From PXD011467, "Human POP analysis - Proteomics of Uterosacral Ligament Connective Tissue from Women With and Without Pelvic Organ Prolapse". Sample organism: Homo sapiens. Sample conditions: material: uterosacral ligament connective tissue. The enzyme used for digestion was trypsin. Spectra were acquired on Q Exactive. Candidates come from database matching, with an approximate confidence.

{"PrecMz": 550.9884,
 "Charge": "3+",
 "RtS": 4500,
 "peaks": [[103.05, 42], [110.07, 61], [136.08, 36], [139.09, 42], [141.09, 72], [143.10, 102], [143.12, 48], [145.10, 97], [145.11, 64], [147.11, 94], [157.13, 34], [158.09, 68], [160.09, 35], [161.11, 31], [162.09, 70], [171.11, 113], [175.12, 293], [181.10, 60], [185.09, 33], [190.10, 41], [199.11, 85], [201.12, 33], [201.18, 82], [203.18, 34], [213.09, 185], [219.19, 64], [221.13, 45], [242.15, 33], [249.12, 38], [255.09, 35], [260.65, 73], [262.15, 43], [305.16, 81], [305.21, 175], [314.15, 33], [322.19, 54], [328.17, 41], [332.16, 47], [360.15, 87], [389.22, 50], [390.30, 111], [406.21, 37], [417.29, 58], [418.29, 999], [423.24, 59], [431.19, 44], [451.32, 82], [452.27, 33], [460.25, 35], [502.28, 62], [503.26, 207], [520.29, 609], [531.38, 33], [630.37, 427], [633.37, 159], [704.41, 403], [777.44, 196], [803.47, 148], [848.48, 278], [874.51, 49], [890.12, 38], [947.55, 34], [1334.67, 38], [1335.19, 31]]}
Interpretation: [iTRAQ8plex]-IPDFAVAIPTFR
P(correct): 0.99
Alternatives: none found
Chemical formula: C72[13C]7H123N18[15N]O19 | Calculated mass: 1649.9448 Da | Explained intensity: 74% | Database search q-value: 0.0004 | Species: Homo sapiens | Precursor neutral mass: 1649.943 Da | Specificity: one end was not made by the enzyme
Peak assignments: {"175.12": "y1", "322.19": "y2", "423.24": "y3", "520.29": "y4", "260.65": "y4++", "633.37": "y5", "704.41": "y6", "803.47": "y7", "874.51": "y8", "418.29": "b1", "630.37": "b3", "777.44": "b4", "848.48": "b5", "947.55": "b6", "158.09": "y1-NH3", "305.16": "y2-NH3", "406.21": "y3-NH3", "502.28": "y4-H2O", "503.26": "y4-NH3", "390.30": "a1", "143.12": "internal-AV-CO", "171.11": "internal-AV", "181.10": "internal-PT-H2O", "185.09": "internal-PD-CO", "199.11": "internal-PT", "213.09": "internal-PD", "221.13": "internal-TF-CO", "242.15": "internal-AVA", "249.12": "internal-TF", "360.15": "internal-PDF", "431.19": "internal-PDFA"}